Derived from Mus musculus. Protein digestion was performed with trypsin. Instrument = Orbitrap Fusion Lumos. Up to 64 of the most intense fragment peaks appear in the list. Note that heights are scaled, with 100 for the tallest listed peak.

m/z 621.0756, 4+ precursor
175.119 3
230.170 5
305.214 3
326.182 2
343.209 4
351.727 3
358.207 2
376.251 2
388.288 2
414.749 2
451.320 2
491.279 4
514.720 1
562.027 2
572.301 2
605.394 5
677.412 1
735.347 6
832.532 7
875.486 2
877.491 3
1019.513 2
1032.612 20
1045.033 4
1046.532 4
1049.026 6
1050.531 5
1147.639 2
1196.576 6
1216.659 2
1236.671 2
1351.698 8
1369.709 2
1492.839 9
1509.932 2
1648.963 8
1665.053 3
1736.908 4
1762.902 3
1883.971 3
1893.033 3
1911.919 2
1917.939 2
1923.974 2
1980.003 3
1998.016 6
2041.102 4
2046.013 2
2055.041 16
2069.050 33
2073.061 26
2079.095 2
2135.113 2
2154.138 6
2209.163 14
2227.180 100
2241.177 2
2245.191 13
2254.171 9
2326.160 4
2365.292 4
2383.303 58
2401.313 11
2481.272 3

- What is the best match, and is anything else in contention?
  [TMTpro]-ADEDK[TMTpro]S[Phospho]DAEGK[TMTpro]PAR
Probability: 0.99

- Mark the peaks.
  175.119 y1, 305.214 whole tag, 326.182 y3-NH3, 343.209 y3, 376.251 b1, 491.279 b2, 735.347 b4, 832.532 y5, 1032.612 y7, 1147.639 y8, 1216.659 y9-H3PO4, 1236.671 b6-H3PO4, 1351.698 b7-H3PO4, 1648.963 y10-H3PO4, 1893.033 y12-H3PO4, 2041.102 b11-H3PO4, 2481.272 parent

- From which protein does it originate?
  Transcription elongation factor A protein-like 5 (Tceal5, Q8CCT4), residues 30 to 43.

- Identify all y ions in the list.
  y1, y3, y5, y7 and y8.